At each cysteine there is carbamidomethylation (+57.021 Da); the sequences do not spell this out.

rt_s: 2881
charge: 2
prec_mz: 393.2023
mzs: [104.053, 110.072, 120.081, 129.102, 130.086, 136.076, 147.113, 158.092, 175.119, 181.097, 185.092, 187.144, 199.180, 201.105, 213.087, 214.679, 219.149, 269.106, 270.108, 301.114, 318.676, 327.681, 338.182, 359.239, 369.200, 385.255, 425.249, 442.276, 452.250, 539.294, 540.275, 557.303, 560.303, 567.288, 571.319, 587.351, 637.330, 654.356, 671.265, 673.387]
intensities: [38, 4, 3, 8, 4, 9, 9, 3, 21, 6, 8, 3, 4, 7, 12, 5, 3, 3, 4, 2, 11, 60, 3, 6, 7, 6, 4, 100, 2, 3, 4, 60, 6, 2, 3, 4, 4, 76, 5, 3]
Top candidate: MPDGPLR
Reliability: secure, 99%
Modifications: none
Calculated mass: 784.3902 Da
Bonds covered: 5 of 6
Fragment ions: 442.276 y(4), 654.356 y(6), 327.681 y(6)^2+, 557.303 y(5), 104.053 immonium M, 175.119 y(1), 213.087 int PD, 318.676 y(6)-H2O^2+, 185.092 int PD-CO, 201.105 a(2), 385.255 y(3), 540.275 y(5)-NH3, 425.249 y(4)-NH3, 270.108 int PDG, 637.330 y(6)-NH3, 539.294 y(5)-H2O, 158.092 y(1)-NH3

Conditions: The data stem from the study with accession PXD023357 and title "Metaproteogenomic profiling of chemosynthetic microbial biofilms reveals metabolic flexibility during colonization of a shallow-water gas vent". Metaproteogenomic study of filamentous chemosynthetic microbial biofilms at a shallow-water CO2/H2S gas vent, comparing a young biofilm (grown 4 days on glass slides) with an established filament community on rocks. One sample of each stage was analysed by label-free metaproteomics, with metagenomes used for protein identification. Sample conditions: organism: microbial mat metagenome (Epsilon- and Gammaproteobacteria); material: filamentous microbial biofilm; setting: shallow-water marine gas vent, about 3 m depth; extract: total protein, Laemmli buffer and urea, in-gel trypsin digest; method: label-free nanoLC-MS/MS, C18, Q Exactive HF, data-dependent acquisition. Digestion was done with trypsin.